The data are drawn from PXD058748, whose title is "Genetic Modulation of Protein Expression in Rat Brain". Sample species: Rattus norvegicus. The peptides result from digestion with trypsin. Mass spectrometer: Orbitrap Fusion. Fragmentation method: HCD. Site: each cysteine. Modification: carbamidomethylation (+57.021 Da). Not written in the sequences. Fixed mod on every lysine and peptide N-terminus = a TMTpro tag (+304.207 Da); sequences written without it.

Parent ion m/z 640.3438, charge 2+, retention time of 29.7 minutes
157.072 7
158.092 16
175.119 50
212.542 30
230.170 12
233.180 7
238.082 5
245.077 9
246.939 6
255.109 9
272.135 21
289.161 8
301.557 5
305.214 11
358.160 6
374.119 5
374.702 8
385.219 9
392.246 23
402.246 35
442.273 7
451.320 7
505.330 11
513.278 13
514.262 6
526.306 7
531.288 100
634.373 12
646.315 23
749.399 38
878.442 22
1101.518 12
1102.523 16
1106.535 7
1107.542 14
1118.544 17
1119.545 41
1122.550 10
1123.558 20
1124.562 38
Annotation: 175.119 [y1 +R] | 289.161 [y2 +N] | 402.246 [y3 +L] | 531.288 [y4 +E] | 646.315 [y5 +D] | 392.246 [b1 +S] | 505.330 [b2 +I] | 634.373 [b3 +E] | 749.399 [b4 +D] | 878.442 [b5 +E] | 158.092 [y1-17] | 272.135 [y2-17] | 385.219 [y3-17] | 513.278 [y4-18] | 514.262 [y4-17] | 245.077 [int(ED)] | 358.160 [int(IED)] | 374.119 [int(EDE)] | 305.214 [intact tag]
Rank 1: SIEDELNR
Reliability: 0.85
Next best: SLEDEINR (0.10)
Mods: only the fixed ones
Formula: C47[13C]7H91N13[15N]2O20
Calculated monoisotopic mass: 1278.6740 Da
Intensity explained: 59%
Neutral mass: 1278.673 Da
Residues the ladder does not order: none